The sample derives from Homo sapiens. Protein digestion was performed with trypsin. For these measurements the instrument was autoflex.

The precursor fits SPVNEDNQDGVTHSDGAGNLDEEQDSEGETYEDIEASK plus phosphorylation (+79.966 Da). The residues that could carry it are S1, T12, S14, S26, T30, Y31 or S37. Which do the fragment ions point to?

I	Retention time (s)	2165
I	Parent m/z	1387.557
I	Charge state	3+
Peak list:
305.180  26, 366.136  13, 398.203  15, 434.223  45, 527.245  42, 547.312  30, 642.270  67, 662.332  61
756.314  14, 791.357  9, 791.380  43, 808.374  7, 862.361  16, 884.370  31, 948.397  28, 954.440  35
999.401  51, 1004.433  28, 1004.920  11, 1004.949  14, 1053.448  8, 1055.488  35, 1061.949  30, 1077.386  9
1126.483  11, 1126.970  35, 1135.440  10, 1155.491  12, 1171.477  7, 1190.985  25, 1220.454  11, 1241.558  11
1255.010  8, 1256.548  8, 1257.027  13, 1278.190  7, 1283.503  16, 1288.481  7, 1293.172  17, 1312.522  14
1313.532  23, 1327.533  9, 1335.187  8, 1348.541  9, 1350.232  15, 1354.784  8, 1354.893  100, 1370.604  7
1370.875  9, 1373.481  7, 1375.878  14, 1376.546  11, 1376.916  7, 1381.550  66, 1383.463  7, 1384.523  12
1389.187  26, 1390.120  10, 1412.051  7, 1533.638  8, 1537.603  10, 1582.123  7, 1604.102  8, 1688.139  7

Result: site S26, SPVNEDNQDGVTHSDGAGNLDEEQDS(+79.97)EGETYEDIEASK. Supporting ion data: y9 at 1055.488, y11 at 1241.558 and y12 at 1370.604. Fit: S26, not T30. Agreement with y8 at 954.440, y9 at 1055.488 and y11 at 1241.558 is found for S26 but not for Y31. S26, not S37, is consistent with y4 at 434.223, y6 at 662.332 and y7 at 791.380.

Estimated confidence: good, 95%
Peak assignments:
| m/z | ion |
|---|---|
| 305.180 | y3 |
| 434.223 | y4 |
| 547.312 | y5 |
| 662.332 | y6 |
| 791.380 | y7 |
| 954.440 | y8 |
| 1055.488 | y9 |
| 1241.558 | y11 |
| 1370.604 | y12 |
| 1537.603 | y13 |
| 1077.386 | y18^2 |
| 1283.503 | y23^2 |
| 1384.523 | y25^2 |
| 1293.172 | y35^3 |
| 398.203 | b4 |
| 527.245 | b5 |
| 642.270 | b6 |
| 756.314 | b7 |
| 884.370 | b8 |
| 999.401 | b9 |
| 1155.491 | b11 |
| 1256.548 | b12 |
| 862.361 | b17^2 |
| 1004.433 | b20^2 |
| 1061.949 | b21^2 |
| 1126.483 | b22^2 |
| 1190.985 | b23^2 |
| 1255.010 | b24^2 |
| 1312.522 | b25^2 |
| 1604.102 | b30^2 |
| 1376.546 | b13-NH3 |
| 1053.448 | b21-NH3^2 |
| 1354.893 | p-H3PO4^3 |
| 1381.550 | p-H2O^3 |